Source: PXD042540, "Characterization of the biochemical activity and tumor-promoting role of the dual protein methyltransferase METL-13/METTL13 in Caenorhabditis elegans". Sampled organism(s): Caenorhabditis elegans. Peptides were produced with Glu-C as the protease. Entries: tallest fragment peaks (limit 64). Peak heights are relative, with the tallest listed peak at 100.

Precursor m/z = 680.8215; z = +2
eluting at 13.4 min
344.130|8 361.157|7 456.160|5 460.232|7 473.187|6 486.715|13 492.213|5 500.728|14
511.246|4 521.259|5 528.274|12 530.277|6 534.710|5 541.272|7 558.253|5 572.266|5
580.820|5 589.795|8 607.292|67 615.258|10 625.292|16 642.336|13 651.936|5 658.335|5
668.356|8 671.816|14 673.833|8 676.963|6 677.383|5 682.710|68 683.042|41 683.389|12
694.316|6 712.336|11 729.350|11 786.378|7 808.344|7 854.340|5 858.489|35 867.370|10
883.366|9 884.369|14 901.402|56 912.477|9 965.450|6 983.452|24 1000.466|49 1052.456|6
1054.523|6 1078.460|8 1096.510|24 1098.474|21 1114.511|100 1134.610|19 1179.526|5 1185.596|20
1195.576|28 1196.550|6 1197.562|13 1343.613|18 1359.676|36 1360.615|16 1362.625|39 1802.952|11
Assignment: QLTGQNSGDVNVE
Assignment confidence: 0.99
Runners-up: none
Monoisotopic mass: 1359.6266 Da; Matched intensity: 38%; Cleavages seen: 6 of 12; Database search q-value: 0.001; Protein match: Keratin, type I cytoskeletal 9 (KRT9, P35527); Residues: 298-310; Termini: one end was not made by the enzyme
Ion assignments:
344.130|8[?] 361.157|7[?] 456.160|5[?] 460.232|7[y4] 473.187|6[?] 486.715|13[?] 492.213|5[?] 500.728|14[?]
511.246|4[b5-NH3] 521.259|5[?] 528.274|12[b5] 530.277|6[?] 534.710|5[?] 541.272|7[?] 558.253|5[?] 572.266|5[?]
580.820|5[?] 589.795|8[?] 607.292|67[?] 615.258|10[y6-NH3] 625.292|16[b6-NH3] 642.336|13[?] 651.936|5[?] 658.335|5[?]
668.356|8[?] 671.816|14[precursor-H2O^2] 673.833|8[?] 676.963|6[?] 677.383|5[?] 682.710|68[?] 683.042|41[?] 683.389|12[?]
694.316|6[?] 712.336|11[b7-NH3] 729.350|11[b7] 786.378|7[b8] 808.344|7[?] 854.340|5[?] 858.489|35[?] 867.370|10[?]
883.366|9[?] 884.369|14[b9-NH3] 901.402|56[b9] 912.477|9[?] 965.450|6[?] 983.452|24[b10-NH3] 1000.466|49[b10] 1052.456|6[?]
1054.523|6[?] 1078.460|8[?] 1096.510|24[b11-H2O] 1098.474|21[?] 1114.511|100[b11] 1134.610|19[?] 1179.526|5[?] 1185.596|20[?]
1195.576|28[b12-H2O] 1196.550|6[b12-NH3] 1197.562|13[?] 1343.613|18[?] 1359.676|36[?] 1360.615|16[?] 1362.625|39[?] 1802.952|11[?]